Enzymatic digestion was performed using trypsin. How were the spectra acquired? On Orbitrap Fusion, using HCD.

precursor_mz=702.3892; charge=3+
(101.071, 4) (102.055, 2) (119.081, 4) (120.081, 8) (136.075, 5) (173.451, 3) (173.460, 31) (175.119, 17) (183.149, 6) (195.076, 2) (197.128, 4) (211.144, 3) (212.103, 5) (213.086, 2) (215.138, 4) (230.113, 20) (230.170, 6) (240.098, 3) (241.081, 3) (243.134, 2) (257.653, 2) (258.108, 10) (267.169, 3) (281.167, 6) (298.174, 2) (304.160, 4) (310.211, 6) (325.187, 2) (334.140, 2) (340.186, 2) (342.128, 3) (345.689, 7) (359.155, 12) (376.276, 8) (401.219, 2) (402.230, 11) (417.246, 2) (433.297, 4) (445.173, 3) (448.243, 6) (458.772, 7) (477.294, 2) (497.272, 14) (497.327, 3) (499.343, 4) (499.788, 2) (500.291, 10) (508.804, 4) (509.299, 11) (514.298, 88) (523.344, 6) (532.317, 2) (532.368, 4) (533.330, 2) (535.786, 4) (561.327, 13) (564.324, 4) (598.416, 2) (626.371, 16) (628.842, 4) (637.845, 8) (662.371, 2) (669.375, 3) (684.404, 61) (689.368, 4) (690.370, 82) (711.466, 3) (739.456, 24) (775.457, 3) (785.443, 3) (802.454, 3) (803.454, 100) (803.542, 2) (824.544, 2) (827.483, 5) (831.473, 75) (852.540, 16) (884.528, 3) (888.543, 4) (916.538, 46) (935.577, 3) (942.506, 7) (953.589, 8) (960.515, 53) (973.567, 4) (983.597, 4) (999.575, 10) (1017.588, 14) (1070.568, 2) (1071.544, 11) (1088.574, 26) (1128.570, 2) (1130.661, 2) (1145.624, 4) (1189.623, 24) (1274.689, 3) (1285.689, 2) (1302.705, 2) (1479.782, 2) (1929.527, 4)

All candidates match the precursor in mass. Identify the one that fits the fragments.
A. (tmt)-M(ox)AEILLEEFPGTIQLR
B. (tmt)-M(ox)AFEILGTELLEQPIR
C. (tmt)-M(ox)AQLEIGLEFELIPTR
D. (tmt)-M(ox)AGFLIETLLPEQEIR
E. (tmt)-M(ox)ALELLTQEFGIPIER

E
Tally of matched b and y ions: 7 for A, 2 for B, 2 for C, 3 for D and 18 for E.

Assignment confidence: 99%
Peak identities: y1 = 175.119; y2 = 304.160; y3 = 417.246; y4 = 514.298; y4 2+ = 257.653; y6 = 684.404; y7 = 831.473; y8 = 960.515; y9 = 1088.574; y10 = 1189.623; y11 = 1302.705; b2 = 448.243; b3 = 561.327; b4 = 690.370; b5 = 803.454; b6 = 916.538; b7 = 1017.588; b9 = 1274.689; y4-NH3 = 497.272; y8-H2O = 942.506; y9-H2O = 1070.568; y9-NH3 = 1071.544; y9-H2O 2+ = 535.786; y11-NH3 = 1285.689; b3-CH4SO = 497.327; b4-CH4SO = 626.371; b5-CH4SO = 739.456; b5-H2O = 785.443; b6-CH4SO = 852.540; b7-CH4SO = 953.589; b7-H2O = 999.575; a3 = 533.330; a4 = 662.371; a5 = 775.457; a6 = 888.543; internal-IP-CO = 183.149; internal-LT-H2O = 197.128; internal-IP = 211.144; internal-TQ-H2O = 212.103; internal-LT = 215.138; internal-TQ = 230.113; internal-QE-H2O = 240.098; internal-LE = 243.134; internal-QE = 258.108; internal-EFG = 334.140; internal-PIE = 340.186; internal-TQE = 359.155; immonium Q = 101.071; immonium E = 102.055; immonium F = 120.081; intact tag = 230.170